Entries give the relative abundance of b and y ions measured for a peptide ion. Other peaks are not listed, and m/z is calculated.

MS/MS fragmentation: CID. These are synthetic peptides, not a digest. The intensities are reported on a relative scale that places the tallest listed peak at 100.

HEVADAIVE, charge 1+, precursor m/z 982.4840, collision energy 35
* mz=366.18 y=3 ion=b3
* mz=437.21 y=2 ion=b4
* mz=552.24 y=13 ion=b5
* mz=623.28 y=22 ion=b6
* mz=716.38 y=3 ion=y7
* mz=736.36 y=100 ion=b7
* mz=835.43 y=100 ion=b8

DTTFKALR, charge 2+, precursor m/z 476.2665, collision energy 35
* mz=175.12 y=10 ion=y1
* mz=217.08 y=4 ion=b2
* mz=244.17 y=2 ion=y4^2+
* mz=288.20 y=7 ion=y2
* mz=318.13 y=13 ion=b3
* mz=359.24 y=54 ion=y3
* mz=368.23 y=55 ion=y6^2+
* mz=418.75 y=100 ion=y7^2+
* mz=465.20 y=3 ion=b4
* mz=487.34 y=40 ion=y4
* mz=634.40 y=41 ion=y5
* mz=664.33 y=3 ion=b6
* mz=735.45 y=21 ion=y6
* mz=777.41 y=4 ion=b7

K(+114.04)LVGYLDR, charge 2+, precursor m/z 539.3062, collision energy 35
* mz=175.12 y=6 ion=y1
* mz=290.15 y=5 ion=y2
* mz=312.16 y=1 ion=y5^2+
* mz=338.19 y=2 ion=b5^2+
* mz=356.23 y=31 ion=b2
* mz=403.23 y=18 ion=y3
* mz=418.24 y=1 ion=y7^2+
* mz=452.25 y=1 ion=b7^2+
* mz=455.30 y=57 ion=b3
* mz=512.32 y=8 ion=b4
* mz=566.29 y=8 ion=y4
* mz=623.31 y=80 ion=y5
* mz=675.38 y=11 ion=b5
* mz=722.38 y=100 ion=y6
* mz=788.47 y=4 ion=b6
* mz=835.47 y=7 ion=y7
* mz=903.49 y=7 ion=b7

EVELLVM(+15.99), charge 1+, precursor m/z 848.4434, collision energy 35
* mz=265.12 y=5 ion=y2
* mz=358.16 y=4 ion=b3
* mz=378.21 y=12 ion=y3
* mz=471.24 y=19 ion=b4
* mz=491.29 y=10 ion=y4
* mz=584.33 y=69 ion=b5
* mz=620.33 y=8 ion=y5
* mz=683.40 y=100 ion=b6

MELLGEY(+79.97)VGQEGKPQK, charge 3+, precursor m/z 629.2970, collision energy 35
* mz=186.62 y=1 ion=y3^2+
* mz=261.09 y=18 ion=b2
* mz=275.17 y=1 ion=y2
* mz=343.70 y=1 ion=y6^2+
* mz=372.22 y=8 ion=y3
* mz=374.17 y=20 ion=b3
* mz=407.72 y=2 ion=y7^2+
* mz=436.24 y=3 ion=y8^2+
* mz=485.77 y=4 ion=y9^2+
* mz=487.26 y=7 ion=b4
* mz=500.32 y=6 ion=y4
* mz=544.28 y=22 ion=b5
* mz=557.34 y=10 ion=y5
* mz=607.28 y=26 ion=y10^2+
* mz=671.81 y=8 ion=y11^2+
* mz=673.32 y=7 ion=b6
* mz=686.38 y=3 ion=y6
* mz=700.32 y=98 ion=y12^2+
* mz=756.86 y=33 ion=y13^2+
* mz=806.36 y=4 ion=b14^2+
* mz=813.40 y=100 ion=y14^2+
* mz=814.44 y=15 ion=y7
* mz=870.39 y=10 ion=b15^2+
* mz=871.46 y=6 ion=y8
* mz=877.92 y=19 ion=y15^2+
* mz=916.35 y=3 ion=b7
* mz=970.53 y=2 ion=y9
* mz=1015.42 y=6 ion=b8
* mz=1072.44 y=5 ion=b9

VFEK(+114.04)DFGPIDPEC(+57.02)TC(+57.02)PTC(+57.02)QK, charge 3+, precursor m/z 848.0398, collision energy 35
* mz=247.14 y=2 ion=b2
* mz=275.17 y=2 ion=y2
* mz=309.67 y=3 ion=b4^2+
* mz=317.15 y=2 ion=y5^2+
* mz=367.18 y=2 ion=b5^2+
* mz=376.19 y=5 ion=b3
* mz=397.17 y=2 ion=y6^2+
* mz=435.20 y=5 ion=y3
* mz=440.71 y=2 ion=b6^2+
* mz=469.22 y=3 ion=b7^2+
* mz=527.71 y=7 ion=y8^2+
* mz=536.25 y=5 ion=y4
* mz=574.29 y=11 ion=b9^2+
* mz=592.23 y=2 ion=y9^2+
* mz=618.32 y=11 ion=b4
* mz=631.81 y=14 ion=b10^2+
* mz=633.30 y=52 ion=y5
* mz=640.76 y=100 ion=y10^2+
* mz=680.33 y=8 ion=b11^2+
* mz=698.27 y=49 ion=y11^2+
* mz=733.35 y=19 ion=b5
* mz=744.85 y=11 ion=b12^2+
* mz=754.81 y=8 ion=y12^2+
* mz=793.33 y=19 ion=y6
* mz=803.34 y=67 ion=y13^2+
* mz=824.87 y=20 ion=b13^2+
* mz=831.85 y=39 ion=y14^2+
* mz=875.39 y=6 ion=b14^2+
* mz=880.42 y=24 ion=b6
* mz=894.38 y=16 ion=y7
* mz=905.38 y=11 ion=y15^2+
* mz=937.44 y=22 ion=b7
* mz=955.41 y=38 ion=b15^2+
* mz=962.90 y=14 ion=y16^2+
* mz=1003.93 y=6 ion=b16^2+
* mz=1034.49 y=3 ion=b8
* mz=1054.41 y=26 ion=y8
* mz=1083.97 y=9 ion=y17^2+
* mz=1134.47 y=3 ion=b18^2+
* mz=1147.58 y=32 ion=b9
* mz=1148.49 y=48 ion=y18^2+
* mz=1183.45 y=8 ion=y9
* mz=1198.50 y=11 ion=b19^2+
* mz=1222.02 y=4 ion=y19^2+
* mz=1262.61 y=39 ion=b10
* mz=1280.51 y=13 ion=y10
* mz=1359.66 y=2 ion=b11
* mz=1395.53 y=8 ion=y11
* mz=1488.70 y=3 ion=b12

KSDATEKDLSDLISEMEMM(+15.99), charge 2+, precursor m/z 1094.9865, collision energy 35
* mz=331.16 y=3 ion=b3
* mz=402.20 y=2 ion=b4
* mz=426.14 y=3 ion=y3
* mz=503.25 y=3 ion=b5
* mz=557.18 y=15 ion=y4
* mz=595.78 y=3 ion=b11^2+
* mz=632.29 y=11 ion=b6
* mz=652.32 y=2 ion=b12^2+
* mz=686.22 y=6 ion=y5
* mz=708.86 y=3 ion=b13^2+
* mz=752.38 y=1 ion=b14^2+
* mz=760.38 y=20 ion=b7
* mz=773.25 y=33 ion=y6
* mz=816.90 y=5 ion=b15^2+
* mz=843.87 y=1 ion=y14^2+
* mz=875.41 y=16 ion=b8
* mz=882.42 y=13 ion=b16^2+
* mz=886.34 y=13 ion=y7
* mz=894.39 y=1 ion=y15^2+
* mz=929.91 y=4 ion=y16^2+
* mz=946.94 y=50 ion=b17^2+
* mz=987.42 y=2 ion=y17^2+
* mz=988.49 y=31 ion=b9
* mz=999.42 y=19 ion=y8
* mz=1012.46 y=65 ion=b18^2+
* mz=1030.94 y=1 ion=y18^2+
* mz=1075.53 y=13 ion=b10
* mz=1114.45 y=1 ion=y9
* mz=1190.55 y=43 ion=b11
* mz=1201.48 y=8 ion=y10
* mz=1303.64 y=31 ion=b12
* mz=1314.56 y=7 ion=y11
* mz=1416.72 y=100 ion=b13
* mz=1429.59 y=3 ion=y12
* mz=1503.75 y=12 ion=b14
* mz=1557.68 y=6 ion=y13
* mz=1632.80 y=20 ion=b15
* mz=1686.73 y=2 ion=y14
* mz=1763.84 y=12 ion=b16
* mz=1787.77 y=2 ion=y15
* mz=1858.81 y=8 ion=y16
* mz=1892.88 y=10 ion=b17
* mz=1973.84 y=2 ion=y17

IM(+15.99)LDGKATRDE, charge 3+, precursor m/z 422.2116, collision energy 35
* mz=148.06 y=3 ion=y1
* mz=261.13 y=14 ion=b2
* mz=263.09 y=1 ion=y2
* mz=296.14 y=6 ion=y5^2+
* mz=337.68 y=8 ion=b6^2+
* mz=360.19 y=2 ion=y6^2+
* mz=373.20 y=8 ion=b7^2+
* mz=374.21 y=3 ion=b3
* mz=388.70 y=100 ion=y7^2+
* mz=446.21 y=9 ion=y8^2+
* mz=489.24 y=31 ion=b4
* mz=501.77 y=1 ion=b9^2+
* mz=502.75 y=67 ion=y9^2+
* mz=520.24 y=10 ion=y4
* mz=546.26 y=2 ion=b5
* mz=559.29 y=8 ion=b10^2+
* mz=576.27 y=48 ion=y10^2+
* mz=591.27 y=23 ion=y5
* mz=674.35 y=47 ion=b6
* mz=776.39 y=1 ion=y7

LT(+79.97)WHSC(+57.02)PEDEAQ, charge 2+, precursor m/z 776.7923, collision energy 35
* mz=218.11 y=5 ion=y2
* mz=295.11 y=1 ion=b2
* mz=347.16 y=5 ion=y3
* mz=462.18 y=9 ion=y4
* mz=481.18 y=3 ion=b3
* mz=546.20 y=4 ion=b8^2+
* mz=591.23 y=4 ion=y5
* mz=603.72 y=7 ion=b9^2+
* mz=618.24 y=10 ion=b4
* mz=629.74 y=9 ion=y10^2+
* mz=668.24 y=12 ion=b10^2+
* mz=688.28 y=100 ion=y6
* mz=703.76 y=38 ion=b11^2+
* mz=705.28 y=12 ion=b5
* mz=720.25 y=13 ion=y11^2+
* mz=848.31 y=19 ion=y7
* mz=865.31 y=58 ion=b6
* mz=935.34 y=18 ion=y8
* mz=962.36 y=2 ion=b7
* mz=1072.40 y=15 ion=y9
* mz=1091.40 y=19 ion=b8
* mz=1206.43 y=19 ion=b9
* mz=1258.48 y=7 ion=y10
* mz=1335.47 y=30 ion=b10
* mz=1406.51 y=65 ion=b11

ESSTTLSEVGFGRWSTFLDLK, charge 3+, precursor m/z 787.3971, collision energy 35
* mz=260.20 y=2 ion=y2
* mz=368.72 y=3 ion=y6^2+
* mz=488.31 y=4 ion=y4
* mz=583.32 y=22 ion=y9^2+
* mz=611.83 y=18 ion=y10^2+
* mz=619.29 y=2 ion=b6
* mz=635.38 y=2 ion=y5
* mz=676.33 y=2 ion=b13^2+
* mz=685.37 y=13 ion=y11^2+
* mz=706.33 y=2 ion=b7
* mz=713.88 y=40 ion=y12^2+
* mz=736.42 y=4 ion=y6
* mz=763.41 y=28 ion=y13^2+
* mz=769.37 y=48 ion=b14^2+
* mz=823.46 y=5 ion=y7
* mz=827.93 y=21 ion=y14^2+
* mz=863.41 y=2 ion=b16^2+
* mz=871.45 y=100 ion=y15^2+
* mz=927.99 y=63 ion=y16^2+
* mz=934.44 y=1 ion=b9
* mz=978.51 y=33 ion=y17^2+
* mz=991.46 y=1 ion=b10
* mz=993.48 y=2 ion=b18^2+
* mz=1009.54 y=9 ion=y8
* mz=1029.04 y=7 ion=y18^2+
* mz=1051.00 y=2 ion=b19^2+
* mz=1072.55 y=15 ion=y19^2+
* mz=1116.07 y=2 ion=y20^2+

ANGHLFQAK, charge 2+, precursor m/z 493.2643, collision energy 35
* mz=147.11 y=5 ion=y1
* mz=186.09 y=8 ion=b2
* mz=218.15 y=23 ion=y2
* mz=243.11 y=4 ion=b3
* mz=320.66 y=1 ion=b6^2+
* mz=346.21 y=12 ion=y3
* mz=372.21 y=74 ion=y6^2+
* mz=380.17 y=27 ion=b4
* mz=384.69 y=2 ion=b7^2+
* mz=400.72 y=100 ion=y7^2+
* mz=420.21 y=3 ion=b8^2+
* mz=457.75 y=68 ion=y8^2+
* mz=606.36 y=72 ion=y5
* mz=640.32 y=19 ion=b6
* mz=743.42 y=25 ion=y6
* mz=768.38 y=22 ion=b7
* mz=800.44 y=43 ion=y7
* mz=839.42 y=32 ion=b8

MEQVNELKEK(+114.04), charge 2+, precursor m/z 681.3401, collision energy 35
* mz=261.09 y=41 ion=b2
* mz=380.71 y=1 ion=y5^2+
* mz=389.15 y=45 ion=b3
* mz=390.20 y=35 ion=y2
* mz=437.74 y=3 ion=y6^2+
* mz=486.74 y=3 ion=b8^2+
* mz=487.27 y=3 ion=y7^2+
* mz=488.22 y=28 ion=b4
* mz=518.29 y=90 ion=y3
* mz=551.27 y=44 ion=b9^2+
* mz=602.26 y=31 ion=b5
* mz=615.82 y=13 ion=y9^2+
* mz=631.38 y=80 ion=y4
* mz=731.30 y=28 ion=b6
* mz=760.42 y=27 ion=y5
* mz=844.39 y=40 ion=b7
* mz=874.46 y=100 ion=y6
* mz=972.48 y=18 ion=b8
* mz=973.53 y=45 ion=y7
* mz=1101.52 y=49 ion=b9
* mz=1230.63 y=1 ion=y9

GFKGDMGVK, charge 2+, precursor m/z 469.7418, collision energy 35
* mz=147.11 y=5 ion=y1
* mz=205.10 y=4 ion=b2
* mz=246.18 y=1 ion=y2
* mz=303.20 y=3 ion=y3
* mz=333.19 y=3 ion=b3
* mz=367.70 y=80 ion=y7^2+
* mz=390.21 y=2 ion=b4
* mz=434.24 y=75 ion=y4
* mz=441.23 y=9 ion=y8^2+
* mz=505.24 y=55 ion=b5
* mz=549.27 y=4 ion=y5
* mz=606.29 y=100 ion=y6
* mz=636.28 y=3 ion=b6
* mz=693.30 y=3 ion=b7
* mz=734.39 y=34 ion=y7
* mz=792.37 y=21 ion=b8